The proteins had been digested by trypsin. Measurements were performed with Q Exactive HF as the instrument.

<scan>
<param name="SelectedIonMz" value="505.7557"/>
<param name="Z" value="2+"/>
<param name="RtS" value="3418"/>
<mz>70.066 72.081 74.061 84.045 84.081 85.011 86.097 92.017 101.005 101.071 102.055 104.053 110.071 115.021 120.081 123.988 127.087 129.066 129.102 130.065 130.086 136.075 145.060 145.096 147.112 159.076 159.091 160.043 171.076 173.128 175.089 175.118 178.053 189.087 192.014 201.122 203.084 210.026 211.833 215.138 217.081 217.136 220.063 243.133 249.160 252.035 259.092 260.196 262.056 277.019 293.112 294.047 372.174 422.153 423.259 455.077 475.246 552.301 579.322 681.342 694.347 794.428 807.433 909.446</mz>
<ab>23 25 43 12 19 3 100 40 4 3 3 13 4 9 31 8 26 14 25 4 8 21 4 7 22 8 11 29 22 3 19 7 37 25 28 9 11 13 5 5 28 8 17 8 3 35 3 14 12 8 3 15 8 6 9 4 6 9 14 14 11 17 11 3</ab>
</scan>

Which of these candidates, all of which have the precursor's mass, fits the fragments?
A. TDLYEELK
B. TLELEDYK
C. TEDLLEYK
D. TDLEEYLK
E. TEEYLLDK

D fits best.

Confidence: almost certain, 99%
Peak annotations:
m/z 74.061: a1
m/z 84.045: imm. E-H2O
m/z 84.081: imm. K-NH3
m/z 86.097: imm. L/I
m/z 102.055: imm. E
m/z 129.102: y1-H2O
m/z 130.086: y1-NH3
m/z 136.075: imm. Y
m/z 147.112: y1
m/z 189.087: a2
m/z 217.081: b2
m/z 260.196: y2
m/z 372.174: internal LEE
m/z 422.153: internal EEY
m/z 423.259: y3
m/z 552.301: y4
m/z 681.342: y5
m/z 794.428: y6
m/z 909.446: y7